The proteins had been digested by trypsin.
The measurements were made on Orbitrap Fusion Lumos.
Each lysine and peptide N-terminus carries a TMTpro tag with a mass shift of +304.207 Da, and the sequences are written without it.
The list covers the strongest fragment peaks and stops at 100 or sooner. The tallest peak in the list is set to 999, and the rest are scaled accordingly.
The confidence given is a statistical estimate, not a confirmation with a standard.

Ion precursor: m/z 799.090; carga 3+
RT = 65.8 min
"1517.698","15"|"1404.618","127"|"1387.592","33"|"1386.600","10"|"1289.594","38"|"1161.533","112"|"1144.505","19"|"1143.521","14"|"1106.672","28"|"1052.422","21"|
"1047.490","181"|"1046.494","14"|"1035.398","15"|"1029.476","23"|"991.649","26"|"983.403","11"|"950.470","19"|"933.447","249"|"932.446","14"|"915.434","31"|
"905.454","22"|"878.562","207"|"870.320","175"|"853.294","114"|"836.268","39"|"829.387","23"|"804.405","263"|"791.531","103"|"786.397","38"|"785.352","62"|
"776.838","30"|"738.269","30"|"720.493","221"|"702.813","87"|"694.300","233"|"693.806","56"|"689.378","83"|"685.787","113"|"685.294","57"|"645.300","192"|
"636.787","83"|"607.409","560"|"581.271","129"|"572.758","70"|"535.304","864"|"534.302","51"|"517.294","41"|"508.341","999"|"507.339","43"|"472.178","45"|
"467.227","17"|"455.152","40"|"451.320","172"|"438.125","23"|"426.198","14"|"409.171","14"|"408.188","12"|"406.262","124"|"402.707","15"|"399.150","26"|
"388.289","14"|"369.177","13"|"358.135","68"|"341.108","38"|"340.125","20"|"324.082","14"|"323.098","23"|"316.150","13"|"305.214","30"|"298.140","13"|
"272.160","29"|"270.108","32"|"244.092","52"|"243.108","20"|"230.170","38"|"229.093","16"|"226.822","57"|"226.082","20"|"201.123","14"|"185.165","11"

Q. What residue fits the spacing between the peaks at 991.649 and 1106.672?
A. Between the peaks lies a gap of 115.023, matching aspartate (D), for which the residue mass is 115.027.

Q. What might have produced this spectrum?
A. TEPGDENNQDISALVGK - 99%

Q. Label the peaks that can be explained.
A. 508.34: y2, 535.30: b2, 607.41: y3, 804.41: b5, 933.45: b6, 720.49: y4, 878.56: y6, 1047.49: b7, 451.32: y1, 1404.62: b10, 406.26: b1, 1161.53: b8, 791.53: y5, 689.38: b4, 358.14: int. ENN, 244.09: int. EN, 472.18: int. NNQD, 517.29: b2-H2O, 1289.59: b9, 786.40: b5-H2O, 1387.59: b10-NH3, 270.11: int. PGD, 915.43: b6-H2O, 305.21: intact tag, 272.16: int. ISA, 1106.67: y8, 991.65: y7, 399.15: int. EPGD, 1029.48: b7-H2O, 905.45: a6, 340.13: int. ENN-H2O, 243.11: int. NQ, 226.08: int. EN-H2O, 1144.51: b8-NH3, 229.09: int. NN, 1517.70: b11, 201.12: int. IS, 1143.52: b8-H2O, 316.15: int. DIS, 298.14: int. DIS-H2O, 1386.60: b10-H2O